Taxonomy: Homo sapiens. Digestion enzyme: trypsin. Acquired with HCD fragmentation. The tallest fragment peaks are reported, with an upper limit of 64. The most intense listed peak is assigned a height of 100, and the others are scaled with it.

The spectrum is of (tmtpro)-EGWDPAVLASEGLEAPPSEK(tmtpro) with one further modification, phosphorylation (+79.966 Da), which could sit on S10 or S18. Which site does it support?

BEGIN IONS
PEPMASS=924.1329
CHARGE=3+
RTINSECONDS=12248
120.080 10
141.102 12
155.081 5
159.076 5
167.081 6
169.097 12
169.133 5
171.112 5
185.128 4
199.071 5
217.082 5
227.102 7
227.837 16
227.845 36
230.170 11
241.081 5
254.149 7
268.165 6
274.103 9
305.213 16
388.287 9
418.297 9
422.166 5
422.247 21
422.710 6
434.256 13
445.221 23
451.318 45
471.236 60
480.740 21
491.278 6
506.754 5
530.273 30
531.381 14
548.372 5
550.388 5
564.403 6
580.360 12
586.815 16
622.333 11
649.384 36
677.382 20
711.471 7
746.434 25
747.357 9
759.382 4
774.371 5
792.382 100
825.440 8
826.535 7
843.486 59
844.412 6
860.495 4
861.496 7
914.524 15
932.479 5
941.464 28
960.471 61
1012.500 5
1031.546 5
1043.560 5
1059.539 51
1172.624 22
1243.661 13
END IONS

Ion evidence (y5++ at 471.236, y3 at 747.357 and y4 at 844.412) fits S18, not S10. S18 is the modified position, so the peptide reads (tmtpro)-EGWDPAVLASEGLEAPPS(ph)EK(tmtpro).

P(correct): 99%
Peaks accounted for: 141.102 PA-CO internal; 159.076 AS internal; 169.097 PA internal; 171.112 AV internal; 185.128 LA internal; 199.071 SE-H2O internal; 217.082 SE internal; 268.165 PAV internal; 274.103 SEG internal; 305.213 intact tag; 422.247 y5-H3PO4++; 422.710 y4++; 434.256 b1; 451.318 y1; 471.236 y5++; 491.278 b2; 506.754 y6++; 580.360 y2; 649.384 y3-H3PO4; 746.434 y4-H3PO4; 747.357 y3; 774.371 b4-H2O; 792.382 b4; 843.486 y5-H3PO4; 844.412 y4; 914.524 y6-H3PO4; 932.479 y15-H2O++; 941.464 y5; 960.471 b6; 1012.500 y6; 1031.546 a7; 1043.560 y7-H3PO4; 1059.539 b7; 1172.624 b8; 1243.661 b9